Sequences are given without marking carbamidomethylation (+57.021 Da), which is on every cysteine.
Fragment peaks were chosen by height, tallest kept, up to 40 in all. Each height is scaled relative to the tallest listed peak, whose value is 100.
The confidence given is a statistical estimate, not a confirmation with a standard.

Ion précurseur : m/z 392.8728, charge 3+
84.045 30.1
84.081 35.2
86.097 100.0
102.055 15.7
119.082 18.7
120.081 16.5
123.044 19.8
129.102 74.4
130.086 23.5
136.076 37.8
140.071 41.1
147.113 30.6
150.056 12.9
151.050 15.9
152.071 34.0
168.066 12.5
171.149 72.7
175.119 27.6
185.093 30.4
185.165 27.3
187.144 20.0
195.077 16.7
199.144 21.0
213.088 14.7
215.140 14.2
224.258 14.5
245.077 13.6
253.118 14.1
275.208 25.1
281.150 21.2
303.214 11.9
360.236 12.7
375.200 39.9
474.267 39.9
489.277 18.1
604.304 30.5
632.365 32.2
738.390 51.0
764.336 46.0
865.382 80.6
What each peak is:
| m/z | ion |
|---|---|
| 84.045 | immonium E-H2O |
| 84.081 | immonium K-NH3 |
| 86.097 | immonium L/I |
| 102.055 | immonium E |
| 171.149 | a2 |
| 175.119 | y1 |
| 199.144 | b2 |
| 303.214 | y2 |
| 360.236 | y3 |
| 489.277 | y4 |
| 604.304 | y5 |
| 764.336 | y6 |
| 865.382 | y7 |
Best candidate: VVITCDEGKR (confident)
PTMs: only the fixed ones | Theoretical neutral mass: 1175.5969 Da | Precursor mass error: -0.2 ppm | Cleavages seen: 8 of 9 | Organism: Saccharomyces cerevisiae | Order taken from the database: none

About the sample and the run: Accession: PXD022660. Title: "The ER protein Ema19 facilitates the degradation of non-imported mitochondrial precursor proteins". Species in the dataset: Chlamydomonas reinhardtii and Saccharomyces cerevisiae. Experimental condition: material: cell lysate; medium: full medium with 2% glucose; extract: GFP-Trap co-immunoprecipitation, on-bead tryptic digest. enzyme=trypsin. Mass spectrometer: Q Exactive HF. Fragment peaks have been charge-reduced to 1+ wherever their charge could be determined.